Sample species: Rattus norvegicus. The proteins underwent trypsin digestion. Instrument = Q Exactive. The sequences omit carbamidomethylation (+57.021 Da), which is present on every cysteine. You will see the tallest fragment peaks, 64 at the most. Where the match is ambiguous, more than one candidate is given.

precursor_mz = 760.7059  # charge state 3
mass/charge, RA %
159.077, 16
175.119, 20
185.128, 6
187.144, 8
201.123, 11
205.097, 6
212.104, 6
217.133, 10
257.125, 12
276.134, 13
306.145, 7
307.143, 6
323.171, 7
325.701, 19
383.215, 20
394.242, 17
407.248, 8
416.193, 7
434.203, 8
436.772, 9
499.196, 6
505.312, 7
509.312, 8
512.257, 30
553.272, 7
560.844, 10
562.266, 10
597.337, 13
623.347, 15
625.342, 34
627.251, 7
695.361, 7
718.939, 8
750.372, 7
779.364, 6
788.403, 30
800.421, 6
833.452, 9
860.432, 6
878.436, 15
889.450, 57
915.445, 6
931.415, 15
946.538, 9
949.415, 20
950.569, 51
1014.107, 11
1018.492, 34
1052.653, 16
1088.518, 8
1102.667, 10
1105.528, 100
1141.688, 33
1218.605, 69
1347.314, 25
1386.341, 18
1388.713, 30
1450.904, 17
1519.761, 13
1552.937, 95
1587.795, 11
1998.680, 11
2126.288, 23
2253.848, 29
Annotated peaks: 175.119: y1 +R, 383.215: y3 +AH, 512.257: y4 +E, 625.342: y5 +L, 788.403: y6 +Y, 889.450: y7 +T, 1018.492: y8 +E, 1105.528: y9 +S, 553.272: y9^2+, 1218.605: y10 +L, 1388.713: y12 +GL, 1587.795: y14 +AQ, 159.077: b2 +TG, 306.145: b3 +F, 434.203: b4 +Q, 562.266: b5 +Q, 949.415: b9, 750.372: y13-NH3^2+, 915.445: y16-NH3^2+, 416.193: b4-H2O, 931.415: b9-H2O, 201.123: internal-LS, 205.097: internal-GF, 257.125: internal-QQ, 276.134: internal-FQ
Top candidate: TGFQQMAQGLLSETYLEAHR [0.99]
Monoisotopic mass: 2279.1005 Da; Precursor mass error: -2.0 ppm; Share of listed intensity explained: 50%; Bond coverage: 16 of 19; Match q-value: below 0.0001; Species: Rattus norvegicus; Precursor neutral mass: 2279.096 Da